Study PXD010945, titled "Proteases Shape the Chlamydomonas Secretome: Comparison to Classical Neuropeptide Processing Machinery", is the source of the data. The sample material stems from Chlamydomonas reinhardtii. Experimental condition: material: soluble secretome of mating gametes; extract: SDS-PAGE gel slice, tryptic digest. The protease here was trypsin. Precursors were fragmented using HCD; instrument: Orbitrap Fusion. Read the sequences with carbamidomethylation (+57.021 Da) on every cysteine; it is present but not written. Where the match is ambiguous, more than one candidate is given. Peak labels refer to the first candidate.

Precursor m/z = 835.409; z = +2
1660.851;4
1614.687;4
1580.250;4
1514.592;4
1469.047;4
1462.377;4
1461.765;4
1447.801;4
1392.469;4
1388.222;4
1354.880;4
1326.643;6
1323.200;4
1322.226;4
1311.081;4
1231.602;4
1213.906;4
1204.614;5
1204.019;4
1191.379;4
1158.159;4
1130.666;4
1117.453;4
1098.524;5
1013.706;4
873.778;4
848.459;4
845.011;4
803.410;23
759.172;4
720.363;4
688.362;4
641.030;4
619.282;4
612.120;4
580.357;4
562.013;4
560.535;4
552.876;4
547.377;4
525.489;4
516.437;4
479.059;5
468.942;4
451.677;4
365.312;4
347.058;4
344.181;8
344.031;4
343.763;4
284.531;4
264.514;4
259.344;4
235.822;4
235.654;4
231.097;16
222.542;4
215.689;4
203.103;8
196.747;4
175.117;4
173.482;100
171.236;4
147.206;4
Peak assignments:
1098.524: y9
1326.643: y11
720.363: y12^2+
231.097: b2
344.181: b3
848.459: y7-64
688.362: y12-64^2+
203.103: a2
803.410: precursor-64^2+
Rank 1: TEIIDGEALRDM(+15.99)YK
ID confidence: tentative, 60%
Also possible: none
Precursor neutral mass: 1668.803 Da